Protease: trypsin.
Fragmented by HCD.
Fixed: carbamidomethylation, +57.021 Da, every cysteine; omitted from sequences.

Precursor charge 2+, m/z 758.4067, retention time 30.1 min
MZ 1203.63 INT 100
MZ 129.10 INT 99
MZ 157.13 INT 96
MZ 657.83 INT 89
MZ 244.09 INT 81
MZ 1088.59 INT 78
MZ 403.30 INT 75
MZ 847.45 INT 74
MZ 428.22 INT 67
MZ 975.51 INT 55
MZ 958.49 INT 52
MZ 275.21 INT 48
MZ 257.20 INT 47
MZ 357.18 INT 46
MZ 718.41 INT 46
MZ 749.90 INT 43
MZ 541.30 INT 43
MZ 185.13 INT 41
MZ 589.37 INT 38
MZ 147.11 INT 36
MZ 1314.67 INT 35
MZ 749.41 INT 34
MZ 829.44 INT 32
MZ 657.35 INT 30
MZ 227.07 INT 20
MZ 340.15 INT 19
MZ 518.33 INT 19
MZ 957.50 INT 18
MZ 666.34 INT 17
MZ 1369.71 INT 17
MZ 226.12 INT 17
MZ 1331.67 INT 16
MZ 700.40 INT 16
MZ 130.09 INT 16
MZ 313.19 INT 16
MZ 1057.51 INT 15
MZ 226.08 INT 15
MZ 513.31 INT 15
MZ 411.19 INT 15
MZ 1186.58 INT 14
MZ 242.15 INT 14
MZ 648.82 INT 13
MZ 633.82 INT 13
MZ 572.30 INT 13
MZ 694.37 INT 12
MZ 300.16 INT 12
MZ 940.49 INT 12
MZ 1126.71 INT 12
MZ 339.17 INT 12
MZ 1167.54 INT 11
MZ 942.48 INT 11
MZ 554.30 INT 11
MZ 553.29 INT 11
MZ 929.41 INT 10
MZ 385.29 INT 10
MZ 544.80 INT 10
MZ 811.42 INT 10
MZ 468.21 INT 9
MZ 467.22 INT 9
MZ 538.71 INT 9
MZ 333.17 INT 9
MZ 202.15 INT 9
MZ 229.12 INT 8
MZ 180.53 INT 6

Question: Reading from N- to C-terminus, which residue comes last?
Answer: That is lysine (K).

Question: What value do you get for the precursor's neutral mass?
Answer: That works out to 1514.799 Da: (m/z − 1.00728) × 2.

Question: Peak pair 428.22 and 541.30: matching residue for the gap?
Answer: The gap comes to 113.08. The residue that fits is leucine or isoleucine (L/I), residue mass 113.08.

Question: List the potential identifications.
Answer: ALQDLQEEADKKK [99%]

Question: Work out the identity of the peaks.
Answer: 1203.63 is y10 | 129.10 is y1-H2O | 157.13 is a2 | 657.83 is y11-NH3^2 | 244.09 is internal QD | 1088.59 is y9 | 403.30 is y3 | 847.45 is y7 | 428.22 is b4 | 975.51 is y8 | 958.49 is y8-NH3 | 275.21 is y2 | 257.20 is y2-H2O | 357.18 is internal LQD | 718.41 is y6 | 749.90 is p-NH3^2 | 541.30 is b5 | 185.13 is b2 | 589.37 is y5 | 147.11 is y1 | 1314.67 is y11-NH3 | 749.41 is p-H2O^2 | 829.44 is y7-H2O | 518.33 is y4 | 957.50 is y8-H2O | 666.34 is y11^2 | 1369.71 is b12 | 1331.67 is y11 | 700.40 is y6-H2O | 130.09 is y1-NH3 | 313.19 is b3 | 513.31 is a5 | 411.19 is b4-NH3 | 242.15 is internal LQ | 385.29 is y3-H2O | 544.80 is y9^2 | 229.12 is internal DL

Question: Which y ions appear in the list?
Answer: y1, y2, y3, y4, y5, y6, y7, y8, y9, y10 and y11.

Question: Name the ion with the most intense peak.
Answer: That's y10 at m/z 1203.63, in other words the last 10 residues (DLQEEADKKK), charge 1+.

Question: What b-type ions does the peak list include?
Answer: b2, b3, b4, b5 and b12.

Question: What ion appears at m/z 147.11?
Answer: That peak, m/z 147.11, is y1: the last residue (K), charge 1+.